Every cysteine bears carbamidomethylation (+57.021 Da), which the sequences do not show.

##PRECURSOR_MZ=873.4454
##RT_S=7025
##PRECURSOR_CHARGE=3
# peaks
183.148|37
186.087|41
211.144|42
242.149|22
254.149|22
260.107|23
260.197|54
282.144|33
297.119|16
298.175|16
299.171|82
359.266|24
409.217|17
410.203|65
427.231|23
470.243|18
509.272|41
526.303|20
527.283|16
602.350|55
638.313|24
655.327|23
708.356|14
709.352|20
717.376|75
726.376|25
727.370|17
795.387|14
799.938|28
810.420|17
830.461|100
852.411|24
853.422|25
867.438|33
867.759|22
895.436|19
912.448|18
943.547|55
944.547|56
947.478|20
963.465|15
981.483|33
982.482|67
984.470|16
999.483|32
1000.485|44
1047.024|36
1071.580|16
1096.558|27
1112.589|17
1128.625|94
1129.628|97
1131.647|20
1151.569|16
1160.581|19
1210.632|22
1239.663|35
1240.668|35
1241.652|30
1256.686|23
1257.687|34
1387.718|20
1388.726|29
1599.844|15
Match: none found
Neutral mass: 2617.314 Da

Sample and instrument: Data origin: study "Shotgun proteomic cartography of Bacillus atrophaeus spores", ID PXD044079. Organism of origin: Bacillus atrophaeus ATCC 9372. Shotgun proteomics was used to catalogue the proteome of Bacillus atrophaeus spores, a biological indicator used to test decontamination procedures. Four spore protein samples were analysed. Sample conditions: strain: ATCC 9372; material: spores; extract: SDS-PAGE single band, trypsin digest. The protease used was trypsin. The instrument used was Q Exactive HF.